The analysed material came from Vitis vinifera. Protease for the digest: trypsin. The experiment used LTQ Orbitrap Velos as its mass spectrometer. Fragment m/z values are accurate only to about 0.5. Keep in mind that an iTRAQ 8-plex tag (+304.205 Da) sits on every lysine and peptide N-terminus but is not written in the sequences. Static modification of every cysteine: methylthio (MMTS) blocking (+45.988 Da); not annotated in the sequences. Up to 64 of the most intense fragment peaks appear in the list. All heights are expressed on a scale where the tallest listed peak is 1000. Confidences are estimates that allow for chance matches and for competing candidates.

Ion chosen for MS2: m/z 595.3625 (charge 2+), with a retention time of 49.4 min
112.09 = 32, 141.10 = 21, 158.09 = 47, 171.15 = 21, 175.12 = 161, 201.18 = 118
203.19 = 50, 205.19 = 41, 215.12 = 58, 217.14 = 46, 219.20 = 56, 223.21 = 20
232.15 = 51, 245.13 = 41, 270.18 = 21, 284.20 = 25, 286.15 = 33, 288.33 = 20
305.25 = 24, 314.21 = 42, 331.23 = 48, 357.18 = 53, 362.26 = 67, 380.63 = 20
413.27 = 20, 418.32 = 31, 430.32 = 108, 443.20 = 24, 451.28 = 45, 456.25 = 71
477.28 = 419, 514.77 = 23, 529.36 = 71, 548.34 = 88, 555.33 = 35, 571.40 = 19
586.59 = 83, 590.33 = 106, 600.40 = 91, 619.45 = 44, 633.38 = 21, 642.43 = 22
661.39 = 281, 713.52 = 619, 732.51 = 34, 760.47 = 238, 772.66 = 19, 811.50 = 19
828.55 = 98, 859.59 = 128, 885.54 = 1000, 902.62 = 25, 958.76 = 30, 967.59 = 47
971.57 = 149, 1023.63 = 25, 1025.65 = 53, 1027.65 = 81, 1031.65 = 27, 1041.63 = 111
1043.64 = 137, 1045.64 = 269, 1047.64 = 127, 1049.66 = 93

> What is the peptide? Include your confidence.
#1 GDLAVVVGR (prob. 99%)

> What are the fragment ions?
mz,ion
713.52,y(7)
477.28,b(2)
661.39,b(4)
760.47,b(5)
175.12,y(1)
859.59,b(6)
430.32,y(4)
590.33,b(3)
828.55,y(8)
600.40,y(6)
586.59,precursor-H2O^2
529.36,y(5)
362.26,b(1)
215.12,y(2)-NH3
232.15,y(2)
331.23,y(3)
158.09,y(1)-NH3
314.21,y(3)-NH3
732.51,a(5)
633.38,a(4)
413.27,y(4)-NH3
811.50,y(8)-NH3